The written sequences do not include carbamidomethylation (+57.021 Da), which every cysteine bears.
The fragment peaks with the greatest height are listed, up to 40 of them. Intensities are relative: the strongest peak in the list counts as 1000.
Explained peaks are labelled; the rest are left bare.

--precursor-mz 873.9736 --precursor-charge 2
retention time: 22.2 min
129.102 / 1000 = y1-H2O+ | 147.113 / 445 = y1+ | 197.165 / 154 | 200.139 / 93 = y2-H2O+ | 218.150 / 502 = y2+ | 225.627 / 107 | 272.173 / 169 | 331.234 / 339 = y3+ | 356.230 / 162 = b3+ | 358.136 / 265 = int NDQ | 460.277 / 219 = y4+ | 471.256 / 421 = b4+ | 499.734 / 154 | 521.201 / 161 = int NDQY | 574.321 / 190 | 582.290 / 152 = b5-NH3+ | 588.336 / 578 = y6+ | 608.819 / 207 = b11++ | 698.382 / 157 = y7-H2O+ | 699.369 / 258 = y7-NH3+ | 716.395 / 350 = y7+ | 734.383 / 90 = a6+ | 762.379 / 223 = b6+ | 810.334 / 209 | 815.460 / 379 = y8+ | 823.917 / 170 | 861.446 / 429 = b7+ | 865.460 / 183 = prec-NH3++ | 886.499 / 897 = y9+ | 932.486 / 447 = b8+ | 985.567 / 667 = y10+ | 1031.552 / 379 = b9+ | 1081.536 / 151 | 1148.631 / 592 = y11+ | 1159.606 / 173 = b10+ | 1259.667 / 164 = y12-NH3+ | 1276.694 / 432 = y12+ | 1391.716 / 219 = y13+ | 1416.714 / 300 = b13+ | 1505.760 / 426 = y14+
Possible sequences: {"KINDQYVAVQGAELAK": "very strong, 99%"}
PTMs: none
Elemental formula: C77H127N21O25
Explained intensity: 90%
Bond coverage: 14 of 15
Observed mass: 1745.933 Da
Stretches of unproven order: K1-I2

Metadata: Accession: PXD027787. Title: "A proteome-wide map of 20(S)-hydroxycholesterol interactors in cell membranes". Taxonomy: Mus musculus. Conditions of this sample: strain: NIH3T3; material: cell lysate; extract: biotinylated 20(S)-hydroxycholesterol probe pulldown. Digestion was done with trypsin. Fragmentation was done with HCD.